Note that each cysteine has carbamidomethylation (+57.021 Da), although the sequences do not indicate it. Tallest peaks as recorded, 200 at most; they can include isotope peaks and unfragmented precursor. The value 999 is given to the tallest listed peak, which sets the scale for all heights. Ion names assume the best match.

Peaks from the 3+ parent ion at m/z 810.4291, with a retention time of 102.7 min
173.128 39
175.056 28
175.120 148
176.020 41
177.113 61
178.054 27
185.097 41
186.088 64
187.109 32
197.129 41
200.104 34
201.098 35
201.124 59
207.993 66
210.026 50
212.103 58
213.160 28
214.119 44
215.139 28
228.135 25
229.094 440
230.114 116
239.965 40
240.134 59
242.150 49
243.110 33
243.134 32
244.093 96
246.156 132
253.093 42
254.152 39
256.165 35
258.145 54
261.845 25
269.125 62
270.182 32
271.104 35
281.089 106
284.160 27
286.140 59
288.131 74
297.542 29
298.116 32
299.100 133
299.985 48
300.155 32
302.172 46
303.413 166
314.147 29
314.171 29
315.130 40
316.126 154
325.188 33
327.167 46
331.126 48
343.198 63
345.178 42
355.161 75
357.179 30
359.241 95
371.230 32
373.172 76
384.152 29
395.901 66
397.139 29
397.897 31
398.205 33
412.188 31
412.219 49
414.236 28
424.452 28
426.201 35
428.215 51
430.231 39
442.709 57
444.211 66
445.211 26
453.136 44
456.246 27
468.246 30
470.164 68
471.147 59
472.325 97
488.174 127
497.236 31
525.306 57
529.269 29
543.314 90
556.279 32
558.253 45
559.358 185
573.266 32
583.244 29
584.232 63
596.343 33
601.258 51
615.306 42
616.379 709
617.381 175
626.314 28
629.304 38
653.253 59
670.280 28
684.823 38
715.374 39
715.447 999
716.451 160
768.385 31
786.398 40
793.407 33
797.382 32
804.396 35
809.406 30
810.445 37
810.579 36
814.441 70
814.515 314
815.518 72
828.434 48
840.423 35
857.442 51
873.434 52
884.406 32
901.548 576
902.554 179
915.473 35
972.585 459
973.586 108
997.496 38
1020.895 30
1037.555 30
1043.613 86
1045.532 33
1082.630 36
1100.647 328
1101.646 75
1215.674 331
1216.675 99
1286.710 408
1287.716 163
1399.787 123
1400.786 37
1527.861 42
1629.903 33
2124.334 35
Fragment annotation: 175.120 -> y1, 246.156 -> y2, 359.241 -> y3, 472.325 -> y4, 559.358 -> y5, 616.379 -> y6, 715.447 -> y7, 814.515 -> y8, 901.548 -> y9, 972.585 -> y10, 1043.613 -> y11, 1100.647 -> y12, 1215.674 -> y13, 1286.710 -> y14, 1399.787 -> y15, 1527.861 -> y16, 229.094 -> b2, 316.126 -> b3, 488.174 -> b5, 601.258 -> b6, 1082.630 -> y12-H2O, 298.116 -> b3-H2O, 299.100 -> b3-NH3, 470.164 -> b5-H2O, 471.147 -> b5-NH3, 583.244 -> b6-H2O, 584.232 -> b6-NH3, 670.280 -> b7-H2O, 884.406 -> b9-H2O, 201.098 -> a2, 288.131 -> a3, 573.266 -> a6, 173.128 -> internal-IS-CO, 187.109 -> internal-SV, 197.129 -> internal-LT-H2O, 200.104 -> internal-GAA, 201.124 -> internal-IS, 212.103 -> internal-TQ-H2O, 215.139 -> internal-LT, 230.114 -> internal-TQ, 240.134 -> internal-GIS-H2O, 242.150 -> internal-QI, 244.093 -> internal-ADG, 256.165 -> internal-VVG, 258.145 -> internal-GIS, 284.160 -> internal-SLT-H2O, 286.140 -> internal-DGI, 300.155 -> internal-IAD, 302.172 -> internal-SLT, 315.130 -> internal-ADGA, 325.188 -> internal-LTQ-H2O, 331.126 -> internal-ASDG, 343.198 -> internal-LTQ, 357.179 -> internal-IADG, 371.230 -> internal-GISL, 373.172 -> internal-SDGI, 414.236 -> internal-TQIA, 428.215 -> internal-QIAD, 430.231 -> internal-SLTQ, 617.381 -> y6 13C, 716.451 -> y7 13C, 815.518 -> y8 13C, 902.554 -> y9 13C, 973.586 -> y10 13C, 1101.646 -> y12 13C, 1216.675 -> y13 13C, 1287.716 -> y14 13C, 1400.786 -> y15 13C
Peptide: [+43.0058]-NASDGISLTQIADGAASVVGSLLAR
Conf.: favoured, 80%
Runners-up: something unlisted - outside chance, 20%

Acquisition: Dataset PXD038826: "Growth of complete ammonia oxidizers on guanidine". Biological source: Candidatus Nitrospira inopinata. Digest: trypsin. Setup: Q Exactive HF, HCD.